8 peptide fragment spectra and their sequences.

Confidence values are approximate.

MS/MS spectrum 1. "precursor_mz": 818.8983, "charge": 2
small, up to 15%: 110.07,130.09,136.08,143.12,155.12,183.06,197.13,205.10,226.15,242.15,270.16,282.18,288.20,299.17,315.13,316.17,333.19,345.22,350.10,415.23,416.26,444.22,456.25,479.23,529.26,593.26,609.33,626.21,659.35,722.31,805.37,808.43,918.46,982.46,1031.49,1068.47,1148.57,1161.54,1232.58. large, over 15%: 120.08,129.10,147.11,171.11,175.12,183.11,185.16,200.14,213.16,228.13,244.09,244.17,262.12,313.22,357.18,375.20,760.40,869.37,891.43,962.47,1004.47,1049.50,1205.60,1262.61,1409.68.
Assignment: LGGLADQIFESM(ox)DPK
Est. probability: 0.98
Calculated mass: 1635.7814 Da
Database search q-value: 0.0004
Residues the ladder does not order: L1-G2, L4-Q7, S11-D13
Peaks accounted for: 120.08: Imm-F | 129.10: y1-H2O | 130.09: y1-NH3 | 143.12: a2 | 147.11: y1 | 171.11: b2 | 200.14: a3 | 226.15: y2-H2O | 228.13: b3 | 242.15: internal GLA | 244.17: y2 | 299.17: internal GGLA | 315.13: internal ADQ | 350.10: internal SM(ox)D | 357.18: internal DQI | 529.26: y5-CH4SO | 593.26: y5 | 722.31: y6 | 805.37: y7-CH4SO | 869.37: y7 | 918.46: y8-CH4SO | 982.46: y8 | 1161.54: y10-CH4SO | 1232.58: y11-CH4SO

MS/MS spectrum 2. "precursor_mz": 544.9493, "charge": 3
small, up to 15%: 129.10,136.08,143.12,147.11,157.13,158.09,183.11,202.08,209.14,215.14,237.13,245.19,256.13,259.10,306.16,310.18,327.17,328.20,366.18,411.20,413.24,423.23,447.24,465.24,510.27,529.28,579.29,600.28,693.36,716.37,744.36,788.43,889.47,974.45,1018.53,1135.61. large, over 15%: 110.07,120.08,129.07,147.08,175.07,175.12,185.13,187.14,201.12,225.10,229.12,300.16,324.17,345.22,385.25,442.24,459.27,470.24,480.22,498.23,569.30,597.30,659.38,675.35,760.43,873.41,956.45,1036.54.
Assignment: SSVSHVFETLSNGLR
Est. probability: 0.99
Calculated mass: 1631.8267 Da
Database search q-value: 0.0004
Residues the ladder does not order: V3-H5, L10-S11, G13-L14
Peaks accounted for: 110.07: Imm-H | 120.08: Imm-F | 147.08: a2 | 158.09: y1-NH3 | 175.07: b2 | 175.12: y1 | 183.11: internal LS-H2O | 187.14: internal TL-CO | 201.12: internal LS | 202.08: internal SN | 209.14: internal HV-CO | 215.14: internal TL | 225.10: internal SH | 237.13: internal HV | 256.13: b3-H2O | 259.10: internal SNG | 306.16: internal VSH-H2O | 324.17: internal VSH | 328.20: y3-NH3 | 345.22: y3 | 411.20: internal SVSH | 423.23: internal VSHV | 442.24: y4-NH3 | 459.27: y4 | 470.24: a5 | 480.22: b5-H2O | 498.23: b5 | 510.27: y9-NH3²⁺ | 529.28: y5-NH3 | 569.30: a6 | 579.29: b6-H2O | 597.30: b6 | 659.38: y6 | 716.37: a7 | 744.36: b7 | 760.43: y7 | 873.41: b8 | 889.47: y8 | 956.45: b9-H2O | 974.45: b9 | 1018.53: y9-H2O | 1036.54: y9 | 1135.61: y10

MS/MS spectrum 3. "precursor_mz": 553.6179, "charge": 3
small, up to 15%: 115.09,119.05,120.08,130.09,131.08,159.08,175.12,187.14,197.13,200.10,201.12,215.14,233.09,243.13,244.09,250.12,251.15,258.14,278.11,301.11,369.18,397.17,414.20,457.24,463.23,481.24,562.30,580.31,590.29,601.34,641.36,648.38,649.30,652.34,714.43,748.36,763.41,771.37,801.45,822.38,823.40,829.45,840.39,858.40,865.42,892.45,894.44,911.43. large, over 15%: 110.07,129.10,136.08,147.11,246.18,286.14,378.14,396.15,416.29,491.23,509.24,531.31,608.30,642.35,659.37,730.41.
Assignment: EEHLVYSAAQDGLVK
Est. probability: 0.99
Calculated mass: 1657.8312 Da
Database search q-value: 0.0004
Residues the ladder does not order: E1-H3, G12-L13
Peaks accounted for: 110.07: Imm-H | 129.10: y1-H2O | 130.09: y1-NH3 | 131.08: internal SA-CO | 136.08: Imm-Y | 147.11: y1 | 159.08: internal SA | 200.10: internal AQ | 244.09: internal QD | 246.18: y2 | 251.15: internal HL | 286.14: internal DGL | 301.11: internal QDG | 378.14: b3-H2O | 396.15: b3 | 414.20: internal QDGL | 416.29: y4 | 481.24: a4 | 491.23: b4-H2O | 509.24: b4 | 531.31: y5 | 580.31: a5 | 590.29: b5-H2O | 608.30: b5 | 641.36: y6-H2O | 642.35: y6-NH3 | 659.37: y6 | 730.41: y7 | 748.36: b14-NH3²⁺ | 771.37: b6 | 801.45: y8 | 840.39: b7-H2O | 858.40: b7 | 911.43: b8-H2O

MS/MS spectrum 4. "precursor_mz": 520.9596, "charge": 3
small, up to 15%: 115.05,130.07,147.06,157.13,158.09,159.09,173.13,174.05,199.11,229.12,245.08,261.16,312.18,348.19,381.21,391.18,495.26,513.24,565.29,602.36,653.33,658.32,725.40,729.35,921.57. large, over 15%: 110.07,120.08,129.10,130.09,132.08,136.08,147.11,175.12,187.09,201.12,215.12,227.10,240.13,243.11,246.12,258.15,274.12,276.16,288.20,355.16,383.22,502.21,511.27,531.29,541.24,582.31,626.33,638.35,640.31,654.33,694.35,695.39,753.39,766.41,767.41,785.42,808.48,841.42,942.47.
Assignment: VPEQWLLLAQAHR
Est. probability: 0.99
Calculated mass: 1559.8572 Da
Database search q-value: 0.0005
Residues the ladder does not order: V1-W5
Peaks accounted for: 110.07: Imm-H | 158.09: y1-NH3 | 159.09: Imm-W | 175.12: y1 | 312.18: y2 | 355.16: internal PEQ | 383.22: y3 | 511.27: y4 | 541.24: internal PEQW | 565.29: y5-NH3 | 582.31: y5 | 640.31: b5 | 654.33: internal PEQWL | 695.39: y6 | 725.40: a6 | 753.39: b6 | 767.41: internal PEQWLL | 808.48: y7 | 921.57: y8

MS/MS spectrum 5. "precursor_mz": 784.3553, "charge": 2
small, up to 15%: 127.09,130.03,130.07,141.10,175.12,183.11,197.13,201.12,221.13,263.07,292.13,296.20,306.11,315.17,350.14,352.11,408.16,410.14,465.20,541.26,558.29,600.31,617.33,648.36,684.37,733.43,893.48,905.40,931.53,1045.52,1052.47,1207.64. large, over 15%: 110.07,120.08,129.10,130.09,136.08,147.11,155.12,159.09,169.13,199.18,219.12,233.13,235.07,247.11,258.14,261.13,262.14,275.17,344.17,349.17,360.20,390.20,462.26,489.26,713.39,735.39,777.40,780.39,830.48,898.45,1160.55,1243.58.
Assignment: M(ox)IM(ox)DFYSSVLSDK
Est. probability: 0.99
Calculated mass: 1566.6946 Da
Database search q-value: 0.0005
Residues the ladder does not order: M1-I2, S8-V9
Peaks accounted for: 120.08: Imm-F | 129.10: y1-H2O | 130.09: y1-NH3 | 136.08: Imm-Y | 147.11: y1 | 197.13: b2-CH4SO | 233.13: a2 | 261.13: b2 | 262.14: y2 | 344.17: b3-CH4SO | 349.17: y3 | 408.16: b3 | 410.14: internal M(ox)DF | 462.26: y4 | 648.36: y6 | 735.39: y7 | 898.45: y8 | 1045.52: y9 | 1160.55: y10 | 1243.58: y11-CH4SO

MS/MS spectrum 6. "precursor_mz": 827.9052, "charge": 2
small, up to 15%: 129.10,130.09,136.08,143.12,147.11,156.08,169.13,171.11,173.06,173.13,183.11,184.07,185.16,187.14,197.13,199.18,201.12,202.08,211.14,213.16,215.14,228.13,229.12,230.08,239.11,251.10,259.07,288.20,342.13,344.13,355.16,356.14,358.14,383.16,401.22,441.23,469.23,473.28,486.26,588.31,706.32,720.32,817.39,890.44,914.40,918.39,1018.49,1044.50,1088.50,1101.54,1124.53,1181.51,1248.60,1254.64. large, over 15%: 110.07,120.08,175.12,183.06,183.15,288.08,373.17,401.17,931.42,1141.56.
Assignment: DGDLLPINNDDNLAR
Est. probability: 0.99
Calculated mass: 1653.7958 Da
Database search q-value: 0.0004
Residues the ladder does not order: D1-G2, N9-D10, N12-A14
Peaks accounted for: 173.06: b2 | 175.12: y1 | 183.15: internal LP-CO | 201.12: internal DL-CO | 202.08: internal ND-CO | 211.14: internal LP | 228.13: internal IN | 229.12: internal DL | 230.08: internal ND | 288.08: b3 | 373.17: a4 | 383.16: b4-H2O | 401.17: b4 | 473.28: y4 | 588.31: y5 | 817.39: y7 | 914.40: y8-NH3 | 931.42: y8 | 1044.50: y9 | 1124.53: y10-NH3 | 1141.56: y10 | 1254.64: y11

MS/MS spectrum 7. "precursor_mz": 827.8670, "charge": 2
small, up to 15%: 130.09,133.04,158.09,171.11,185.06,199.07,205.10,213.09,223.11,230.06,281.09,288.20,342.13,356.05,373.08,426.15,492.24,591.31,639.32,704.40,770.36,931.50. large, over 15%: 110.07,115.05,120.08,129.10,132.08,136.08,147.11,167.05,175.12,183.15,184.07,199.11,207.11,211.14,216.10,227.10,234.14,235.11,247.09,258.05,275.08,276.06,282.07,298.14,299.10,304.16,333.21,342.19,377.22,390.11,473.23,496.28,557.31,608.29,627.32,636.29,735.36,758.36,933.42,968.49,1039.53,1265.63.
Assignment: NC(cam)DPEAPLMMYVSK
Est. probability: 0.99
Calculated mass: 1653.7201 Da
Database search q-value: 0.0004
Residues the ladder does not order: N1-C2, P4-E5, P7-L8
Peaks accounted for: 129.10: y1-H2O | 130.09: y1-NH3 | 133.04: Imm-C(cam) | 136.08: Imm-Y | 147.11: y1 | 234.14: y2 | 247.09: a2 | 258.05: b2-NH3 | 275.08: b2 | 298.14: internal PEA | 333.21: y3 | 342.13: internal DPE | 342.19: internal PLM | 373.08: b3-NH3 | 390.11: b3 | 426.15: internal MMY | 473.23: internal PLMM | 496.28: y4 | 627.32: y5 | 636.29: internal PLMMY | 639.32: internal PEAPLM | 735.36: internal PLMMYV | 758.36: y6 | 968.49: y8 | 1039.53: y9 | 1265.63: y11

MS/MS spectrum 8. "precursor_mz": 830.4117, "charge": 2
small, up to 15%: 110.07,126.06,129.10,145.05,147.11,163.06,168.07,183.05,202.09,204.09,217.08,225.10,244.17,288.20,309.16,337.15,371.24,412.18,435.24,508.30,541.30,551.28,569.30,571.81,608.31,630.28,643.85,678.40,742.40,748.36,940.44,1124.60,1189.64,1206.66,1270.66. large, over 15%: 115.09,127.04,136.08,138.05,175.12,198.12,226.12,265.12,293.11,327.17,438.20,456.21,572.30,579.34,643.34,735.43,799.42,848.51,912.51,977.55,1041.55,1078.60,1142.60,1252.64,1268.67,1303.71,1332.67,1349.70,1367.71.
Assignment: YEPQTELGVAHM(ox)LR
Est. probability: 0.99
Calculated mass: 1658.8086 Da
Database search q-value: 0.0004
Residues the ladder does not order: Y1-E2
Peaks accounted for: 110.07: Imm-H | 136.08: Imm-Y | 175.12: y1 | 265.12: a2 | 288.20: y2 | 293.11: b2 | 309.16: internal PQT-H2O | 327.17: internal PQT | 371.24: y3-CH4SO | 435.24: y3 | 456.21: internal EPQT | 508.30: y4-CH4SO | 569.30: internal PQTEL | 571.81: y10²⁺ | 572.30: y4 | 579.34: y5-CH4SO | 643.34: y5 | 678.40: y6-CH4SO | 735.43: y7-CH4SO | 742.40: y6 | 799.42: y7 | 848.51: y8-CH4SO | 912.51: y8 | 977.55: y9-CH4SO | 1041.55: y9 | 1078.60: y10-CH4SO | 1142.60: y10 | 1206.66: y11-CH4SO | 1252.64: y11-H2O | 1270.66: y11 | 1303.71: y12-CH4SO | 1349.70: y12-H2O | 1367.71: y12

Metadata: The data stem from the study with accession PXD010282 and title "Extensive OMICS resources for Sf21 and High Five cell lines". The study covers Spodoptera frugiperda and Trichoplusia ni. The proteins underwent trypsin digestion. Where isotope peaks gave a fragment's charge, it was converted to its singly charged m/z.